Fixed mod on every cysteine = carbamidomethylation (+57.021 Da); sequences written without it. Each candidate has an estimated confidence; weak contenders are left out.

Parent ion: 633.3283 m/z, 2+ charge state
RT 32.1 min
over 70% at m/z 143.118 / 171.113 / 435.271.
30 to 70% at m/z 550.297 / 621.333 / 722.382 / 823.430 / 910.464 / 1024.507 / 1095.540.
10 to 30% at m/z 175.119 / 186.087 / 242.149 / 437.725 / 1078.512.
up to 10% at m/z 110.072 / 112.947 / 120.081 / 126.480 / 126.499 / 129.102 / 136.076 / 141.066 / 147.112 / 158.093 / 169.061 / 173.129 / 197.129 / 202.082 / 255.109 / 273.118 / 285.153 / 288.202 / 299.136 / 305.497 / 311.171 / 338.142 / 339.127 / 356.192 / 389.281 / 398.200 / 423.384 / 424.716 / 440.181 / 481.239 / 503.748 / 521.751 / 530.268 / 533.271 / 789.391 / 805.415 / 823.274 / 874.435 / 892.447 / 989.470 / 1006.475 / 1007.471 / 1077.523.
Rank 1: AVANSTTAN[Deamidated]FIR (prob. 99%)
Mods: deamidation on N9; Chemical formula: C54H88N16O19; Monoisotopic mass: 1264.6412 Da; Precursor mass error: +0.7 ppm; Explained intensity: 89%; Bond coverage: 10 of 11; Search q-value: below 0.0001; Protein: 26S proteasome regulatory subunit 6B homolog (SMACR_03700, A0A8S9A389); Position in protein: 218-229; Observed mass: 1264.642 Da
Matched peaks: imm(F) (120.081) | a2 (143.118) | y1-NH3 (158.093) | b2 (171.113) | y1 (175.119) | int AN (186.087) | int NS (202.082) | b3 (242.149) | int ANS-H2O (255.109) | int ANS (273.118) | int VAN (285.153) | y2 (288.202) | b4 (356.192) | y3 (435.271) | y9-H2O++ (503.748) | y4-NH3 (533.271) | y4 (550.297) | y5 (621.333) | y6 (722.382) | y7-H2O (805.415) | y7 (823.430) | y8-H2O (892.447) | y8 (910.464) | y9-NH3 (1007.471) | y9 (1024.507) | y10-H2O (1077.523) | y10-NH3 (1078.512) | y10 (1095.540)

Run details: Origin (species): Sordaria macrospora. The sample: strain: R19027 (wild type); genotype: wild type; genome: PRJNA391581; material: mycelium; time: 7 days; medium: BMM liquid medium; method: trypsin digestion, pH 8. Enzymatic digestion was performed using trypsin.